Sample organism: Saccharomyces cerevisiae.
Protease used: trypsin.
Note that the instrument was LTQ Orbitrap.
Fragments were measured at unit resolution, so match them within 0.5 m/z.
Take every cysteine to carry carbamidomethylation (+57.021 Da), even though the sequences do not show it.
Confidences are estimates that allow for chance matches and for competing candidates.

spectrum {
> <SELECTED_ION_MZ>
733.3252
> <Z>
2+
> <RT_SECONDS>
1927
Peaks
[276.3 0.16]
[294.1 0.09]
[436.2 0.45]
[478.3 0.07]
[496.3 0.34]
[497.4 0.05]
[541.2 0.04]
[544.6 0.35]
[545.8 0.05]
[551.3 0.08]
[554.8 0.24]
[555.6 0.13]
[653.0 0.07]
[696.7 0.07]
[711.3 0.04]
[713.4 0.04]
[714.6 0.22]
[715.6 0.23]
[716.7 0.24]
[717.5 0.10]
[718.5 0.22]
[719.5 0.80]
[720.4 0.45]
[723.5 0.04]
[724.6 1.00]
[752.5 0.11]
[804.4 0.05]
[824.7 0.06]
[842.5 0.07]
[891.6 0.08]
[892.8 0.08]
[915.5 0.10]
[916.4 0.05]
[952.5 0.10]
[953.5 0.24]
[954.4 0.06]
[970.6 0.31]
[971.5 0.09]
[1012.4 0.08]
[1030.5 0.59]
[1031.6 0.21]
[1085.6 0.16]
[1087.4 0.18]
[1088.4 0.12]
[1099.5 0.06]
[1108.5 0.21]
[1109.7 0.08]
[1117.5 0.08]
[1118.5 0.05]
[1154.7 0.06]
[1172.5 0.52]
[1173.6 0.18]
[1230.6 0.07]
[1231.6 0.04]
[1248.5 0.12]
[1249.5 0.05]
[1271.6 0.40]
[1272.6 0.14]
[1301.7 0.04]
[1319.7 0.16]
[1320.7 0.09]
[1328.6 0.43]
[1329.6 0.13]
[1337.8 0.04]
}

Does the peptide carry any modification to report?
None.

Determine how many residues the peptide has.
A total of 13 residues.

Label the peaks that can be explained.
436.2 = y4; 551.3 = y5; 714.6 = y6; 842.5 = y7; 970.6 = y8; 1085.6 = y9; 1172.5 = y10; 1271.6 = y11; 1328.6 = y12; 294.1 = b3; 496.3 = b5; 752.5 = b7; 915.5 = b8; 1030.5 = b9; 1117.5 = b10; 1248.5 = b11; 1319.7 = b12; 952.5 = y8-H2O; 953.5 = y8-NH3; 1154.7 = y10-H2O; 276.3 = b3-H2O; 478.3 = b5-H2O; 1012.4 = b9-H2O; 1099.5 = b10-H2O; 1230.6 = b11-H2O; 1301.7 = b12-H2O; 724.6 = precursor-H2O++; 497.4 = b5 13C; 916.4 = b8 13C; 954.4 = y8-NH3 13C; 971.5 = y8 13C; 1031.6 = b9 13C; 1118.5 = b10 13C; 1173.6 = y10 13C; 1249.5 = b11 13C; 1272.6 = y11 13C; 1320.7 = b12 13C; 1329.6 = y12 13C

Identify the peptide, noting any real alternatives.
{"HGVSDQQYDSMAK": "confident"}

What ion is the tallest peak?
Ion precursor-H2O++ is the peak at m/z 724.6: the whole peptide after loss of water.

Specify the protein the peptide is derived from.
Protein SOK2 (SOK2, P53438), residues 364 to 376.

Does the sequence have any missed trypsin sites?
None.

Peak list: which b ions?
b3, b5, b7, b8, b9, b10, b11 and b12.